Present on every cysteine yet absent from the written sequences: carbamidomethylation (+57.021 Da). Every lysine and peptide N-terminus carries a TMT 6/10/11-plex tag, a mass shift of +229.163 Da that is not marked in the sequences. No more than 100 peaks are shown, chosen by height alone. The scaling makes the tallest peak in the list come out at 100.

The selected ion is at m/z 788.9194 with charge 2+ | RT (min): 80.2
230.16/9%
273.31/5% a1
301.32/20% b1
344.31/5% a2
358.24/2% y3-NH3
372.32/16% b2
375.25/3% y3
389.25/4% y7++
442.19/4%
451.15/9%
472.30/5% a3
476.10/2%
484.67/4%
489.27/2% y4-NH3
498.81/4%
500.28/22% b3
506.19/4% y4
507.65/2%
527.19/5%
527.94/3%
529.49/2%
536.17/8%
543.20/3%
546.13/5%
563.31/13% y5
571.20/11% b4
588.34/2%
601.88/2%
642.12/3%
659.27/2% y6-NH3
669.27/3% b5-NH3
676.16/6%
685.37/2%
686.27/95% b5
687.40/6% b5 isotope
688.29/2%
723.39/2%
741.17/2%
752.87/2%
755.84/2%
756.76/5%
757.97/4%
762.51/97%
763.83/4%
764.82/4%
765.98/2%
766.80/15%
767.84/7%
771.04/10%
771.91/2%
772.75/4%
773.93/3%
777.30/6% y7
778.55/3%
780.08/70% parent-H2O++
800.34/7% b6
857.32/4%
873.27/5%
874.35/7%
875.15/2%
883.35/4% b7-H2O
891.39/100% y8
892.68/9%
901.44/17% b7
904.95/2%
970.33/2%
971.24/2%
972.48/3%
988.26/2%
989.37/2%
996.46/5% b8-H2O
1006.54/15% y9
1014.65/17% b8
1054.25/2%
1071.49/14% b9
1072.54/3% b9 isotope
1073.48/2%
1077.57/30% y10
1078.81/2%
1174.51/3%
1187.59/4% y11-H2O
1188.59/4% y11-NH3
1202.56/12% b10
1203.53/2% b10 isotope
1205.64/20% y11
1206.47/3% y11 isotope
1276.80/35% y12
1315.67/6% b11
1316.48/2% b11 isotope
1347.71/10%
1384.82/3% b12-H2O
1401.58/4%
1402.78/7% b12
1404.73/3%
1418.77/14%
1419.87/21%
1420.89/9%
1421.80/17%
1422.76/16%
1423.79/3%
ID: AAQADNTIGMLSR
Probability correct: 99%
Elemental formula: C62[13C]4H114N19[15N]O22S
Calculated monoisotopic mass: 1575.8242 Da
Precursor mass error: +0.0 ppm
Matched intensity: 61%
Bond coverage: 12 of 12
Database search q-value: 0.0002
Protein: G2/mitotic-specific cyclin-B (PAPYR_4043, A0ABQ8UNB7)
Location: 320-332
Protein's organism: Paratrimastix pyriformis

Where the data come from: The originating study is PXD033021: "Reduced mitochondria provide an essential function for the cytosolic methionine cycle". Source species: Paratrimastix pyriformis. Experimental condition: material: cells; tmt channels: differential centrifugation subcellular fractions (LOPIT). The digest was prepared with trypsin. Instrument: Orbitrap Fusion (fragmentation by CID). The fragment scans are low resolution (about ±0.5 m/z).